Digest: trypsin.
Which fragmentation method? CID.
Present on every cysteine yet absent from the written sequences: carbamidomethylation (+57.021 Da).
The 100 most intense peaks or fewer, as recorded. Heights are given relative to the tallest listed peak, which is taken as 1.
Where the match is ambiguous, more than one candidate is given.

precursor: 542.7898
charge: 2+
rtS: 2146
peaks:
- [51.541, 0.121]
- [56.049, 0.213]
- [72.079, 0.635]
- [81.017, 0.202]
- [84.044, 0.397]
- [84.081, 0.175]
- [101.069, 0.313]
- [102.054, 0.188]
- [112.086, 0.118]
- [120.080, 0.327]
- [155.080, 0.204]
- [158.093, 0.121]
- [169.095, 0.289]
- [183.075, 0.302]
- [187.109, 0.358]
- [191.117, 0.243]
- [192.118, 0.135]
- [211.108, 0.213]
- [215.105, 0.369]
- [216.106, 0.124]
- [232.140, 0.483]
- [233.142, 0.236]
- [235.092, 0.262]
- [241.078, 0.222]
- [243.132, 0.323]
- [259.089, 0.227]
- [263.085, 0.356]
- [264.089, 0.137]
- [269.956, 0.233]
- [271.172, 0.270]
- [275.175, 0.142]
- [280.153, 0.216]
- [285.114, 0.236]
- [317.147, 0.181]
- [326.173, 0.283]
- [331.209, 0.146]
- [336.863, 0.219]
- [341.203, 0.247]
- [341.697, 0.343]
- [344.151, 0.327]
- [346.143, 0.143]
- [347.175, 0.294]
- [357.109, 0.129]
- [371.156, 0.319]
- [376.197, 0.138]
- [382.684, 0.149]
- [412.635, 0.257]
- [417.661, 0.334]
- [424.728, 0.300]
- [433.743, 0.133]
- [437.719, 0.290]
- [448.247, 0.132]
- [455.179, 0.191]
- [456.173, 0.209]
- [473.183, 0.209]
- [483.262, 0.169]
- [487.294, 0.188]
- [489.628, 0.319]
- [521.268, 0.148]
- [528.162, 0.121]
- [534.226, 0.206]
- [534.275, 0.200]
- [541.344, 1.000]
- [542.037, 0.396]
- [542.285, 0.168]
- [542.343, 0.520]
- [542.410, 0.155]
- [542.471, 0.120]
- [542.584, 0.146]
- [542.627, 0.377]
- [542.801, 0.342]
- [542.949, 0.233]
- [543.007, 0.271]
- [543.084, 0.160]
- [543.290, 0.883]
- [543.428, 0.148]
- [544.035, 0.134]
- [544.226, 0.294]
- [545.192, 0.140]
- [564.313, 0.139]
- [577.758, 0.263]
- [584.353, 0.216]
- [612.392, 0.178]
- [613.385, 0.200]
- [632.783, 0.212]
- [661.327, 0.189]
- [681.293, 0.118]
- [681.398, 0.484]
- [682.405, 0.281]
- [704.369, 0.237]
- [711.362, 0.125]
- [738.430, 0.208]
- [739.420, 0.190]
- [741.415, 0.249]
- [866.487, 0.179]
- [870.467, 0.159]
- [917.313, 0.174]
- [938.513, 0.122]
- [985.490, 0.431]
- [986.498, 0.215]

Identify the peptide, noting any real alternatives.
VDEEAPIVGR, high

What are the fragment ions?
232.14,y2
331.21,y3
271.17,y5^2
612.39,y6
741.42,y7
870.47,y8
985.49,y9
215.11,b2
344.15,b3
473.18,b4
158.09,y1-NH3
455.18,b4-H2O
187.11,a2
534.28,prec-NH3^2
72.08,immonium V
84.04,immonium E-H2O
102.05,immonium E
112.09,immonium R-NH3
216.11,b2 isotope
986.50,y9 isotope

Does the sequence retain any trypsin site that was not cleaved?
Count: 0.

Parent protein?
Potassium transporter Trk (trkA, I3R3G1), residues 152 to 161.

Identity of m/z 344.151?
Peak m/z 344.151 -> b3: the first 3 residues (VDE), charge 1+.

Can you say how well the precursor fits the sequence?
Theory gives m/z 542.7853; the error is then +8.3 ppm.